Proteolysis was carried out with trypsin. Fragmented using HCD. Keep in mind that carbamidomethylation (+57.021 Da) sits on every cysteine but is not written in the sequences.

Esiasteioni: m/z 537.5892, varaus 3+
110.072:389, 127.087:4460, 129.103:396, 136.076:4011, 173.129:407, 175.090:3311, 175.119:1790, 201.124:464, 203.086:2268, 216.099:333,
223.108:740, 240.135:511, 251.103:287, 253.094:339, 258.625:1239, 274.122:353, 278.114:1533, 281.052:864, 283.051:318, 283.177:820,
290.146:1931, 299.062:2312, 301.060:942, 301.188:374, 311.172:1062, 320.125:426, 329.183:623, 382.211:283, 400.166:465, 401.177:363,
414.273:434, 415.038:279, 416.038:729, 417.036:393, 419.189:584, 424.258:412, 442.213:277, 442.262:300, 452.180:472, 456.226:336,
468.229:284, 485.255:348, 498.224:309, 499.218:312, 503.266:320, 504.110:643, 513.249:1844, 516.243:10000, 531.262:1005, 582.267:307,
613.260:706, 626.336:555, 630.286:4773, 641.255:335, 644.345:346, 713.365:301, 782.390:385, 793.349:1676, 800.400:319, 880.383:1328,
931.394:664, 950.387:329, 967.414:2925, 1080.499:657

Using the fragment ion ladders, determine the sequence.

Taking the precursor at m/z 537.5892 with its charge of 3+, we get a neutral mass of 1609.746 Da.

Series: y; read from: C-terminus; start: water plus a proton (19.018):
y1 175.119: +156.101 = R
y2 290.146: +115.027 = D
y3 419.189: +129.043 = a mass that would fit E
y4 516.243: +97.054 = P
y5 630.286: +114.043 = N
y6 793.349: +163.063 = Y
y7 880.383: +87.034 = S
y8 967.414: +87.031 = S
y9 1080.499: +113.085 = L/I
From the end of the y ladder to the whole peptide (MH+): 530.25 = a gap, left open

b ladder, read from the N-terminal end, beginning with a proton (1.007):
b2 203.086: +202.079 = a gap that may be A + M, or D + S, or T + T (this step gives no order)
b3 274.122: +71.036 = A
b ion 531.262: +257.140 = a gap that may be E + K, or R + T (this step gives no order)
b ion 644.345: +113.083 = L/I

So far the sequence reads <202.079>A<257.140>LSSYNP<129.043>DR, with masses in place of the unread parts. I and L are not distinguished.

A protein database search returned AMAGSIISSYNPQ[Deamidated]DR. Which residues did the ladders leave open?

AM accounts for the 202.079 gap (calc. 202.078).
GSI accounts for the 257.140 gap (calc. 257.138).
Q[Deamidated] accounts for the 129.043 gap (calc. 129.043).
Its calculated mass is 1609.741 Da, and the precursor gives 1609.746.

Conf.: 0.99
Peak labels: [(175.119, "y1"), (290.146, "y2"), (419.189, "y3"), (516.243, "y4"), (258.625, "y4(2+)"), (630.286, "y5"), (793.349, "y6"), (880.383, "y7"), (967.414, "y8"), (1080.499, "y9"), (203.086, "b2"), (274.122, "b3"), (531.262, "b6"), (644.345, "b7"), (401.177, "y3-18"), (499.218, "y4-17"), (613.260, "y5-17"), (950.387, "y8-17"), (400.166, "b5-18"), (513.249, "b6-18"), (626.336, "b7-18"), (713.365, "b8-18"), (800.400, "b9-18"), (175.090, "a2"), (503.266, "a6"), (173.129, "int. SI-28"), (201.124, "int. SI"), (216.099, "int. AGS"), (223.108, "int. SY-28"), (251.103, "int. SY"), (278.114, "int. YN"), (329.183, "int. AGSI"), (452.180, "int. SSYN"), (136.076, "immonium Y")]